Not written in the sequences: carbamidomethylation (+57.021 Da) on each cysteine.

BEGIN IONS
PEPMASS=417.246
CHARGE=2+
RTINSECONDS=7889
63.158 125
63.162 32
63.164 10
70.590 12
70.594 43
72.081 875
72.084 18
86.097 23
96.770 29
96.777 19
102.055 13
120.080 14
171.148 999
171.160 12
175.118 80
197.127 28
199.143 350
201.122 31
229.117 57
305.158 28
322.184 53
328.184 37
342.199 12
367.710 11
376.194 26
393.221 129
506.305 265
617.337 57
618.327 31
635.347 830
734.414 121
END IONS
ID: VVELAFR (prob. 99%)
PTMs: none
Explained intensity: 92%
Bonds covered: 6 of 6
Stretches of unproven order: none
Assigned peaks:
- 72.081: immonium V
- 86.097: immonium L/I
- 102.055: immonium E
- 120.080: immonium F
- 171.148: a2
- 175.118: y1
- 199.143: b2
- 201.122: int(VE-CO)
- 229.117: int(VE)
- 305.158: y2-NH3
- 322.184: y2
- 328.184: b3
- 342.199: int(VEL)
- 367.710: y6²⁺
- 376.194: y3-NH3
- 393.221: y3
- 506.305: y4
- 617.337: y5-H2O
- 635.347: y5
- 734.414: y6

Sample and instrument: Proteins were subjected to digestion with trypsin. The spectra come from Q Exactive, and fragmentation was by HCD.